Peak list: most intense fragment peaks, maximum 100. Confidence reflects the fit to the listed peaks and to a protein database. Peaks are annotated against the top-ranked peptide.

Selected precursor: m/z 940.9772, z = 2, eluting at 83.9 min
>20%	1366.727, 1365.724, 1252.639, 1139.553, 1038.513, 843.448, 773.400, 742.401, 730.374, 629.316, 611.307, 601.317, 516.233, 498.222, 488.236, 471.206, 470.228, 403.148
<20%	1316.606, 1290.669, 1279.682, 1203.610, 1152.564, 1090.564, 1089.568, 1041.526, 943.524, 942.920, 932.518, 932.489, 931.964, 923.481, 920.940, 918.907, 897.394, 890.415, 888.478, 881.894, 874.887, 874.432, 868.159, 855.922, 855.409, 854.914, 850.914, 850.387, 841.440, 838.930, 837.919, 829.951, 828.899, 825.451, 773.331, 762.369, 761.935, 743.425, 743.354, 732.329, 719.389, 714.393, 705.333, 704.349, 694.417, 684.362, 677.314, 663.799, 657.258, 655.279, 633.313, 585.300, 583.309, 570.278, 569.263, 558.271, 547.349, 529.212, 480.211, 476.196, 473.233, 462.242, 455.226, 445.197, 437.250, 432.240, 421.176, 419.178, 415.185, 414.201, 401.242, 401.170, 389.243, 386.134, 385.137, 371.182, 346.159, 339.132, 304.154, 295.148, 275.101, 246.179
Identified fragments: 246.179 y2, 547.349 y5, 694.417 y6, 923.481 y8, 462.242 y8^2, 1038.513 y9, 1139.553 y10, 570.278 y10^2, 1252.639 y11, 1365.724 y12, 403.148 b4, 516.233 b5, 629.316 b6, 742.401 b7, 843.448 b8, 385.137 b4-18, 498.222 b5-18, 611.307 b6-18, 825.451 b8-18, 1316.606 b12-18, 488.236 a5, 601.317 a6, 931.964 precursor-18^2, 401.242 int TSIV, 445.197 int LTDD
Peptide call: EASDIILTDDNFTSIVK 0.99
Modified residues: none
Formula: C82H133N19O31
Calculated mass: 1879.9415 Da
Precursor error: -0.9 ppm
Share of listed intensity explained: 54%
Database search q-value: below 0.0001
Precursor neutral mass: 1879.940 Da

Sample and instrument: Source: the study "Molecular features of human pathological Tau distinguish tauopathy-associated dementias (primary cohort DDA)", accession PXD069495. This sample is of Homo sapiens origin. Sample details: material: cerebral cortex; clinical group: Alzheimer disease; extract: sarkosyl-insoluble fraction. Enzyme used for proteolysis: trypsin. Which instrument? timsTOF Pro.